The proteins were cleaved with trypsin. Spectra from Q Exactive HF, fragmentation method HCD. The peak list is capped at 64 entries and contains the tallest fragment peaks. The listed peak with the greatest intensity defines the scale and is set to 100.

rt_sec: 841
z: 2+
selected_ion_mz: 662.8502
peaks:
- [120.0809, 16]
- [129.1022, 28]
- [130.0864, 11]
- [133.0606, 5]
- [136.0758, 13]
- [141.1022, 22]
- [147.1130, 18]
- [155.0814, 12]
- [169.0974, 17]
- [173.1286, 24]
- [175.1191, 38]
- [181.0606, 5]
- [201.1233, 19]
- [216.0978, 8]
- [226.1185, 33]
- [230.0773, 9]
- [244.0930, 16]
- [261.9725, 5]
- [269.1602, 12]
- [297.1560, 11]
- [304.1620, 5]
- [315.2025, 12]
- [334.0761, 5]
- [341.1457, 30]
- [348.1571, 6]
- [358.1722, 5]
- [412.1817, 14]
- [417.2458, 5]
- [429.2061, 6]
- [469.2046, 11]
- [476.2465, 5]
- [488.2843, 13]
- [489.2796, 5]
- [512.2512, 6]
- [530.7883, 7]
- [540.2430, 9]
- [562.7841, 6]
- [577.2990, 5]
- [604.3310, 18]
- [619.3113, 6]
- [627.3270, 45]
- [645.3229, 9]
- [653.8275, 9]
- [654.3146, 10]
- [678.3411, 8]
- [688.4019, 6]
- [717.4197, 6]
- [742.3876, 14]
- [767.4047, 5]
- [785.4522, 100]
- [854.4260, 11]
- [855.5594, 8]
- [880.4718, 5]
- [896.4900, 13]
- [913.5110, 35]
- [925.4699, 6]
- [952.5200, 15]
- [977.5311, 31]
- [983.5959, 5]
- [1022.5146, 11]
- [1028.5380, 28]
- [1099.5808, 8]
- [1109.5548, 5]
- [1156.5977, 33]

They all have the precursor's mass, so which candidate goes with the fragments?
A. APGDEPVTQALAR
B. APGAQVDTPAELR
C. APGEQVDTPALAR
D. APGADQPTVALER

Best fit: D

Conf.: 99%
Labelled peaks: 141.1022 is a2, 155.0814 is int PG, 169.0974 is b2, 173.1286 is int TV-CO, 175.1191 is y1, 201.1233 is int TV, 216.0978 is int DQ-CO, 226.1185 is b3, 244.0930 is int DQ, 269.1602 is a4, 297.1560 is b4, 304.1620 is y2, 341.1457 is int DQP, 412.1817 is b5, 417.2458 is y3, 469.2046 is int PGADQ, 488.2843 is y4, 540.2430 is b6, 627.3270 is y12 2+, 688.4019 is y6, 785.4522 is y7, 896.4900 is y8-NH3, 913.5110 is y8, 1028.5380 is y9, 1099.5808 is y10, 1156.5977 is y11